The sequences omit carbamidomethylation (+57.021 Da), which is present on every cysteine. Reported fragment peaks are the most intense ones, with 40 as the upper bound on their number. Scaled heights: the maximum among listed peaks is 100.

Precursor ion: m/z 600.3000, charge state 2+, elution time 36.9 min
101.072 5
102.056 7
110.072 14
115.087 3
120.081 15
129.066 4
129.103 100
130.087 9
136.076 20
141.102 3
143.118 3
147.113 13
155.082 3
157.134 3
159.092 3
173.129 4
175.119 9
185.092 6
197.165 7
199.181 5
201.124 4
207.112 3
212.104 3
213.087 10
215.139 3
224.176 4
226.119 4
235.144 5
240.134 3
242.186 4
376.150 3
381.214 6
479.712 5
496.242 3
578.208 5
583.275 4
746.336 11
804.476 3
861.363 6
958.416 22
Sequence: KIPDYSDSFK (0.99)
Chemical formula: C55H82N12O18 | Theoretical neutral mass: 1198.5870 Da | Source protein: Bactericidal permeability-increasing protein (BPI, P17213) | Organism: Homo sapiens | Residues the ladder does not order: K1-I2, S8-F9
Explained peaks: 120.081 -> immonium F; 129.103 -> y1-H2O; 130.087 -> y1-NH3; 136.076 -> immonium Y; 147.113 -> y1; 224.176 -> b2-H2O; 242.186 -> b2; 376.150 -> internal PDY; 381.214 -> y3; 479.712 -> y8²⁺; 496.242 -> y4; 578.208 -> internal PDYSD; 583.275 -> y5; 746.336 -> y6; 861.363 -> y7; 958.416 -> y8

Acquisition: Source organism: Homo sapiens. Experimental condition: material: peripheral blood mononuclear cells; treatment: inflammatory stimulation plus dexamethasone; extract: cytoplasmic proteins. Spectra were acquired by HCD fragmentation.